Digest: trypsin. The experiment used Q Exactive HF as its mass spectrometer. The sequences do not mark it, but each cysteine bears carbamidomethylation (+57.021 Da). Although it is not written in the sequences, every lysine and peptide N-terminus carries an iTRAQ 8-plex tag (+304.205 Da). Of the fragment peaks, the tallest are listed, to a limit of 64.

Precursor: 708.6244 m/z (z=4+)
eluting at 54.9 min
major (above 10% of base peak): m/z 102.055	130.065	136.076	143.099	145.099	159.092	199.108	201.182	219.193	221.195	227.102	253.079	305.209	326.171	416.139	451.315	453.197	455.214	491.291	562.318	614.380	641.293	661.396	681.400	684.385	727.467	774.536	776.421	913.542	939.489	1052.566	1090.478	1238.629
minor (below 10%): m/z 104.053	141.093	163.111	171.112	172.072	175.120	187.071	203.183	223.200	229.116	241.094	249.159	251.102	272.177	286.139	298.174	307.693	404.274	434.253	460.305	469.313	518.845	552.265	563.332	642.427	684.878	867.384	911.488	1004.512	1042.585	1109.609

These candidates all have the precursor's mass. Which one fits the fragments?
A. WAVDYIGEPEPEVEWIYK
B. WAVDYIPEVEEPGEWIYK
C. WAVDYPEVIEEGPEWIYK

A; WAVDYIGEPEPEVEWIYK. b and y ions matched in the spectrum: 15 for A, 12 for B and 11 for C.

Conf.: confident, 99%
Assignments: imm E (102.06), imm Y (136.08), imm W (159.09), int. AV (171.11), int. GE (187.07), int. EP-CO (199.11), int. EP (227.10), int. EV (229.12), int. AVD (286.14), y2^2 (307.69), int. PEV (326.17), y1 (451.32), int. EPEP (453.20), int. EPEV (455.21), b1 (491.29), int. PEPEV (552.27), b2 (562.32), y2 (614.38), int. PEVEW (641.29), b3 (661.40), y8^2 (684.39), y3 (727.47), b4 (776.42), a5 (911.49), y4 (913.54), b5 (939.49), y5 (1042.59), b6 (1052.57), b7 (1109.61), b8 (1238.63)